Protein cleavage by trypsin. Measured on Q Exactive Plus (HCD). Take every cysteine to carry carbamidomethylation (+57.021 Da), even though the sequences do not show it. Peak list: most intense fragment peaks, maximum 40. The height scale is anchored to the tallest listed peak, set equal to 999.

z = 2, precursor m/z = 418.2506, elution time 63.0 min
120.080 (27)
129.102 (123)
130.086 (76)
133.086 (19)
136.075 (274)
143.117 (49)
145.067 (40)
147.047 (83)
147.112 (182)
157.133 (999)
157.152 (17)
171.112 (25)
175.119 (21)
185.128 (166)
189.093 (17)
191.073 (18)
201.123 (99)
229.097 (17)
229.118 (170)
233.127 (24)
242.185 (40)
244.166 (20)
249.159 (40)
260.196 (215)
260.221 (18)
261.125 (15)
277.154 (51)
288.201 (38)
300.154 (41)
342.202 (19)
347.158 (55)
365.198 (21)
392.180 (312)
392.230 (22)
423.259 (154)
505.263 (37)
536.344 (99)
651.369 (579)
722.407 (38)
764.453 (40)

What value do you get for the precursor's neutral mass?
Mass (neutral) 834.487 Da, computed as (m/z − 1.00728) × 2.

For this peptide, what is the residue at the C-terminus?
K (lysine).

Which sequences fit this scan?
1. AIDIYLK 99%

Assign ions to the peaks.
{"y1-H2O": 129.102, "y1-NH3": 130.086, "immonium Y": 136.075, "y1": 147.112, "a2": 157.133, "b2": 185.128, "int(ID-CO)": 201.123, "int(ID)": 229.118, "y2-H2O": 242.185, "int(IY-CO)": 249.159, "y2": 260.196, "int(IY)": 277.154, "b3": 300.154, "int(IDI)": 342.202, "int(DIY)": 392.180, "y3": 423.259, "int(IDIY)": 505.263, "y4": 536.344, "y5": 651.369, "y6": 764.453}